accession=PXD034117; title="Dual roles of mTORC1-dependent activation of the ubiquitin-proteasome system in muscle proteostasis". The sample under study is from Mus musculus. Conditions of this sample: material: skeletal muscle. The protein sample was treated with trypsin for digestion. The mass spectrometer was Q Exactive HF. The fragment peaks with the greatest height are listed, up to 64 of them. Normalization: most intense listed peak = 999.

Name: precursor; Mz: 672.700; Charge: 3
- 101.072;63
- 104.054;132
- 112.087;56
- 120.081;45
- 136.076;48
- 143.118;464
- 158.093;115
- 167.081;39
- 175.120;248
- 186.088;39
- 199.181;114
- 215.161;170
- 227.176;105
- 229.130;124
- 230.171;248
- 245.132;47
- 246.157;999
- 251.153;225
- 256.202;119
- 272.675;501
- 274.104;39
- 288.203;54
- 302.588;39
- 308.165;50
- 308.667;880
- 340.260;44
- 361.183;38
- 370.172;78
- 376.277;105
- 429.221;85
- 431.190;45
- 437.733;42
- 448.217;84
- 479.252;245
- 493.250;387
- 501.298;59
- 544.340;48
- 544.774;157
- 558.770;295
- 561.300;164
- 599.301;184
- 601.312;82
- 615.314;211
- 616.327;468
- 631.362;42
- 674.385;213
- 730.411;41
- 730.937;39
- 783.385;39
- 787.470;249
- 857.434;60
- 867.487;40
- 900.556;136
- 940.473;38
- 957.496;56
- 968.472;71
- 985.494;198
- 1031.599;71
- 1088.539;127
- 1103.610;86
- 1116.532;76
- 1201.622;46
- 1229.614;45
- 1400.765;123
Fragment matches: 101.072 Q immonium, 104.054 M immonium, 112.087 R-NH3 immonium, 158.093 y1-NH3, 175.120 y1, 186.088 int. GQ, 199.181 int. LL-CO, 227.176 int. LL, 229.130 y2-NH3, 230.171 cleaved tag, 245.132 int. ML, 246.157 y2, 251.153 b2++, 274.104 int. SDA, 308.667 b3++, 340.260 int. LLL, 361.183 y3, 370.172 int. PSGQ, 429.221 b6++, 431.190 y4-NH3, 448.217 y4, 493.250 b7++, 501.298 b2, 558.770 b8++, 561.300 y5, 599.301 b3-NH3, 615.314 b9++, 616.327 b3, 674.385 y6, 783.385 b5-NH3, 787.470 y7, 857.434 b6, 900.556 y8, 957.496 a7, 968.472 b7-NH3, 985.494 b7, 1031.599 y9, 1088.539 a8, 1116.532 b8, 1201.622 a9, 1229.614 b9, 1400.765 y13
Leading candidate: [+229.1629]-RDDPSGQMLLLLSDAR
Estimated probability: 99%
Could also be: none found
Mods: a TMT 6/10/11-plex tag on the N-terminus
Elemental formula: C82[13C]4H147N24[15N]O28S
Protein: Plectin (Plec, Q9QXS1)
Location: 4010-4025
Species: Mus musculus
Neutral mass: 2015.078 Da
Order taken from the database: R1-D2, P4-G6